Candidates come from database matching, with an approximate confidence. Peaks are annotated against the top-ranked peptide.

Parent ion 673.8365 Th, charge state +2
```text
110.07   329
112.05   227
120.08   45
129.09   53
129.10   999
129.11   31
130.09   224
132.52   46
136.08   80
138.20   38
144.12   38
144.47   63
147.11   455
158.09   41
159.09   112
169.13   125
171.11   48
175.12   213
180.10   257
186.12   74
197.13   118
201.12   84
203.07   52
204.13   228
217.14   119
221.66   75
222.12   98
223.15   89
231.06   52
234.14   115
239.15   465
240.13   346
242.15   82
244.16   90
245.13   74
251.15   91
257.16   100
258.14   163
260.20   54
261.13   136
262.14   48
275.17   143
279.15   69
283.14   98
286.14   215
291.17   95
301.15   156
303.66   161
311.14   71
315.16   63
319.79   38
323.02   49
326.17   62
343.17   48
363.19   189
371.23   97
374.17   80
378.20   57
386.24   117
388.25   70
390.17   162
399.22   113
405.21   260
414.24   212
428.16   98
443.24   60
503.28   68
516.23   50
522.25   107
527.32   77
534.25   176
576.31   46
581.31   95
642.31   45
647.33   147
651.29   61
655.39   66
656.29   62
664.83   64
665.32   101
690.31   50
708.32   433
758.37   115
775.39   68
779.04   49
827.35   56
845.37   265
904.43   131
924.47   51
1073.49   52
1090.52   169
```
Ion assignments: 147.11 y1 +K | 234.14 y2 +S | 405.21 y4 +GN | 534.25 y5 +E | 647.33 y6 +I | 775.39 y7 +Q | 904.43 y8 +E | 1090.52 y9 +W | 257.16 b2 +QK | 443.24 b3 +W | 129.10 y1-H2O | 130.09 y1-NH3 | 516.23 y5-H2O | 315.16 y6-H2O^2 | 758.37 y7-NH3 | 1073.49 y9-NH3 | 239.15 b2-H2O | 240.13 b2-NH3 | 664.83 precursor-H2O^2 | 665.32 precursor-NH3^2 | 159.09 imm W
Plausible peptides:
1. QKWEQIEGNSK: 99%
Modified residues: none
Intensity explained: 37%
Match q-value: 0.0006
Protein match: Polypeptide N-acetylgalactosaminyltransferase 2 (GALNT2, Q10471)
Location: 520-530
Protein's organism: Homo sapiens
Measured neutral mass: 1345.658 Da
Order not shown by the fragments: Q1-K2, G8-N9

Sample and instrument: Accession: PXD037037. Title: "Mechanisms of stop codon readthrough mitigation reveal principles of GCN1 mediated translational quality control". The study covers Caenorhabditis elegans and Homo sapiens. enzyme=trypsin. Setup: Q Exactive HF, HCD.